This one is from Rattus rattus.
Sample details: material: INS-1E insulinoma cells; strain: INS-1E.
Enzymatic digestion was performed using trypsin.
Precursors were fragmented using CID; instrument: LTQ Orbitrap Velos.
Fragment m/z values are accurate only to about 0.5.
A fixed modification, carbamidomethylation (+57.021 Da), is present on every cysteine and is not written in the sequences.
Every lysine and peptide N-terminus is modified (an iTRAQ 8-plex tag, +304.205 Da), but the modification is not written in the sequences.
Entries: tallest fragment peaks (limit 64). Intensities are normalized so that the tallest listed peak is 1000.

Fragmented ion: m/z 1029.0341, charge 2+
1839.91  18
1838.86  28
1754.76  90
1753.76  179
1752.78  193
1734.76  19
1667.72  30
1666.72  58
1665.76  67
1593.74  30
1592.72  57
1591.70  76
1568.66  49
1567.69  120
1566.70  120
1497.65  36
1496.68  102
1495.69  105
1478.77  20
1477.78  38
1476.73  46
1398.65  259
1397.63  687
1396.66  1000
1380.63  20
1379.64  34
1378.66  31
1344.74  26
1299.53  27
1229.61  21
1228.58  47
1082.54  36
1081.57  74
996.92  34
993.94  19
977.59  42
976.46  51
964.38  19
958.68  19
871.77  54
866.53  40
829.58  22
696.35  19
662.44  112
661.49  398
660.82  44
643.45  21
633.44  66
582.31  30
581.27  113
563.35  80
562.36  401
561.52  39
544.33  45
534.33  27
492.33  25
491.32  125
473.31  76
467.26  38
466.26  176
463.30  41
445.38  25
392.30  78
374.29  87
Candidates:
  SVAVPAFSQGLDDYGAR [0.99]
PTMs: only the fixed ones; Elemental formula: C84[13C]7H141N24[15N]O29; Bonds covered: 11 of 16; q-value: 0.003; Measured neutral mass: 2056.054 Da; Stretches of unproven order: S8-Q9, G10-L11, Y14-R17
Peak assignments:
392.30  b1+
463.30  a2+
466.26  y4+
467.26  y4+ isotope
473.31  b2-H2O+
491.32  b2+
492.33  b2+ isotope
534.33  a3+
544.33  b3-H2O+
562.36  b3+
563.35  b3+ isotope
581.27  y5+
582.31  y5+ isotope
633.44  a4+
643.45  b4-H2O+
661.49  b4+
662.44  b4+ isotope
696.35  y6+
829.58  b6+
866.53  y8+
958.68  b7-H2O+
1081.57  y10+
1082.54  y10+ isotope
1228.58  y11+
1229.61  y11+ isotope
1299.53  y12+
1344.74  b11-NH3+
1378.66  y13-H2O+
1379.64  y13-NH3+
1380.63  y13-NH3+ isotope
1396.66  y13+
1397.63  y13+ isotope
1476.73  b12+
1495.69  y14+
1496.68  y14+ isotope
1566.70  y15+
1567.69  y15+ isotope
1591.70  b13+
1592.72  b13+ isotope
1665.76  y16+
1666.72  y16+ isotope